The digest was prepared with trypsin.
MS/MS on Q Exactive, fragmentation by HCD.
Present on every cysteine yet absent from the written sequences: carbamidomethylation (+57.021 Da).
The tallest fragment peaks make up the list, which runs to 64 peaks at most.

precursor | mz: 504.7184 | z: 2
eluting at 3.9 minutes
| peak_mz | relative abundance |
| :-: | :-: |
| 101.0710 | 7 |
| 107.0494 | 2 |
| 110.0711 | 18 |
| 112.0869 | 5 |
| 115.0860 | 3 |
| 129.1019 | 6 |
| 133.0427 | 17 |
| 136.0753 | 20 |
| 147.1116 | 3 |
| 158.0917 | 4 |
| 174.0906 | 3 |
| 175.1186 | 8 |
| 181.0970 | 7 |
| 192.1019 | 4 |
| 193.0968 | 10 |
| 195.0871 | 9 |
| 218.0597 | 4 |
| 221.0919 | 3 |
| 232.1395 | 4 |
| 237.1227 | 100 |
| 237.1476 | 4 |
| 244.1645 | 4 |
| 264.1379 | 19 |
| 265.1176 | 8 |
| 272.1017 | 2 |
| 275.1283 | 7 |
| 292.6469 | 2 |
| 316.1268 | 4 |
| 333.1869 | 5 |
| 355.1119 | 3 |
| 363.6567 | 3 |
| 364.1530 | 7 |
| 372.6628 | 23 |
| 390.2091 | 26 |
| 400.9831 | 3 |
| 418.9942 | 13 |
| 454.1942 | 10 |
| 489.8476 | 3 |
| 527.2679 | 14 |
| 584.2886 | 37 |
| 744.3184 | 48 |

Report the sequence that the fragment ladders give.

Neutral precursor mass: 1007.422 Da, from m/z 504.7184 at charge 2+.

Reading the y ions from the C-terminus, with water plus a proton (19.018) as the start:
y1 175.1186: +156.1008 = R
y2 232.1395: +57.0209 = G
y3 333.1869: +101.0474 = T
y4 390.2091: +57.0222 = G
y5 527.2679: +137.0588 = H
y6 584.2886: +57.0207 = G
y7 744.3184: +160.0298 = C(+57.02)
Intact peptide (MH+) less the final y ion: 264.11 = possibly T + Y

The steps fix [264.11 Da]CGHGTGR, where a mass stands for residues that they leave open.

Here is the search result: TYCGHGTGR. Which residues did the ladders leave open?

264.11 Da is TY, whose residues add up to 264.111.
Calculated mass 1007.424 Da; observed 1007.422 Da.

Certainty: very high
Fragment matches:
- Imm-H, 110.0711
- Imm-R-NH3, 112.0869
- Imm-C(cam), 133.0427
- Imm-Y, 136.0753
- y1-NH3, 158.0917
- y1, 175.1186
- int(GH), 195.0871
- int(CG), 218.0597
- y2, 232.1395
- a2, 237.1227
- y5²⁺, 264.1379
- b2, 265.1176
- y6²⁺, 292.6469
- y3, 333.1869
- y7-H2O²⁺, 363.6567
- y7-NH3²⁺, 364.1530
- y7²⁺, 372.6628
- y4, 390.2091
- y8²⁺, 454.1942
- y5, 527.2679
- y6, 584.2886
- y7, 744.3184